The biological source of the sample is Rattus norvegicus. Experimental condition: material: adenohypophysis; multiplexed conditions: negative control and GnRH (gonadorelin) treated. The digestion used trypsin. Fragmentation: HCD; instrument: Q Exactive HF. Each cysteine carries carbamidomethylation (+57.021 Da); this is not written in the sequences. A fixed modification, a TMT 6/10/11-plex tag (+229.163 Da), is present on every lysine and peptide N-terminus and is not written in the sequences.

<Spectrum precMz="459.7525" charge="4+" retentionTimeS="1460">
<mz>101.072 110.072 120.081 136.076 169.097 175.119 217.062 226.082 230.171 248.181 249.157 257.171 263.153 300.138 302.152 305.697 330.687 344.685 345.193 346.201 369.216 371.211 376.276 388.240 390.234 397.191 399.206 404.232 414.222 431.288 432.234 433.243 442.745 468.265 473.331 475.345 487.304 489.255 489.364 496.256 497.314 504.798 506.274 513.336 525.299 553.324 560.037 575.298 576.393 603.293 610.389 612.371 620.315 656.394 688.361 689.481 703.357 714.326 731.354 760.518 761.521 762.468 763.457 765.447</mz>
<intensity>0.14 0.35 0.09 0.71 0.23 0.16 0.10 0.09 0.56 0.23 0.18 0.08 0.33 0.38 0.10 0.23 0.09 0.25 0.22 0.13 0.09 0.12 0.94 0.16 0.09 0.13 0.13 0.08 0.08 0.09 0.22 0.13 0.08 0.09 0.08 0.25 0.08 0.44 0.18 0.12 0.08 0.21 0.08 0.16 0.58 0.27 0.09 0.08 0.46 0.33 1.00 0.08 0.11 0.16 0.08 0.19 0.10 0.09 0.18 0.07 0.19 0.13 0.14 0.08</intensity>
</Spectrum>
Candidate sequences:
* DSGNQPPAMVPHK (99%)
PTMs: only the fixed ones; Molecular formula: C74[13C]8H132N20[15N]2O23S; Calculated mass: 1834.9765 Da; Matched intensity: 51%; Bonds covered: 9 of 12; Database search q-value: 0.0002; Protein: Glutathione S-transferase kappa 1 (Gstk1, P24473); Organism: Rattus norvegicus; Observed mass: 1834.981 Da
Fragment matches: y3 = 610.389; y1 = 376.276; cleaved tag = 230.171; b3 = 489.255; PAM internal = 300.138; imm(H) = 110.072; b4 = 603.293; y8++ = 553.324; y3++ = 305.697; b1 = 345.193; b2 = 432.234; y7++ = 504.798; b5 = 731.354; y2 = 513.336; imm(Q) = 101.072; PPAM internal = 397.191; PAMV internal = 399.206; PPAMV internal = 496.256; AMV internal = 302.152; a5 = 703.357; y8+++ = 369.216; b5-NH3 = 714.326; b2-H2O = 414.222; a4 = 575.298; y2++ = 257.171; a2 = 404.232